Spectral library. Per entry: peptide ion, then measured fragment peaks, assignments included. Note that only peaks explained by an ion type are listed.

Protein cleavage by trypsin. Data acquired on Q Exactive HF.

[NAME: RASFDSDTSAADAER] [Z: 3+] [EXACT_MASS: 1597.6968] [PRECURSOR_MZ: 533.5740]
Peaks
120.0810;37 "immonium F"
158.0922;29 "b3^2"
175.1191;100 "y1"
315.1773;27 "b3"
375.1995;68 "y3"
490.2216;40 "y4"
561.2672;50 "y5"
577.2778;82 "b5"
632.2971;48 "y6"
719.3297;41 "y7"
779.3332;50 "b7"
P(correct): 99%

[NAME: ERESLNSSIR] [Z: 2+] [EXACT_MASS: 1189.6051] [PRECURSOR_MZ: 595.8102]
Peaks
158.0920;25 "y1-17"
175.1190;100 "y1"
258.1558;15 "a2"
269.1224;21 "b2-17"
271.1767;10 "y2-17"
286.1467;10 "b2"
531.2796;20 "y9^2"
576.3091;16 "y5"
586.8012;16 "p-18^2"
587.3023;23 "p-17^2"
689.3933;11 "y6"
729.3440;10 "b6"
776.4216;24 "y7"
903.4127;16 "b8"
905.4626;18 "y8"
P(correct): 99%

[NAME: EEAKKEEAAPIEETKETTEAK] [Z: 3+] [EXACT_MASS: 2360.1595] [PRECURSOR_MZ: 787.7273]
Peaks
129.1022;100 "y1-18"
130.0863;17 "y1-17"
147.1126;23 "y1"
183.1489;36 "int PI-28"
200.1392;29 "y2-18"
201.0877;7 "int EA"
211.1437;16 "int PI"
218.1496;33 "y2"
231.0977;20 "a2"
240.1338;5 "int AAP"
241.0817;16 "b2-18"
258.1454;4 "int KE"
259.0919;20 "b2"
312.1178;11 "b3-18"
329.1822;8 "y3-18"
330.1292;9 "b3"
340.1859;13 "int PIE"
448.2400;8 "y4"
458.2251;6 "b4"
469.2292;8 "int PIEE"
533.2643;7 "b10-18^2"
549.2875;17 "y5"
568.3081;5 "b5-18"
583.2830;5 "y10^2"
586.3180;8 "b5"
660.3135;7 "y6-18"
678.3293;24 "y6"
688.3510;19 "y12^2"
697.3461;6 "b6-18"
715.3596;5 "b6"
806.4233;14 "y7"
844.4020;4 "b7"
897.4271;5 "b8-18"
907.4719;20 "y8"
915.4382;4 "b8"
952.4724;5 "y17^2"
968.4682;14 "b9-18"
986.4753;22 "b9"
1018.5042;5 "y9-18"
1036.5156;15 "y9"
1147.5442;8 "y10-18"
1165.5547;25 "y10"
1278.6471;8 "y11"
1375.6946;16 "y12"
P(correct): 99%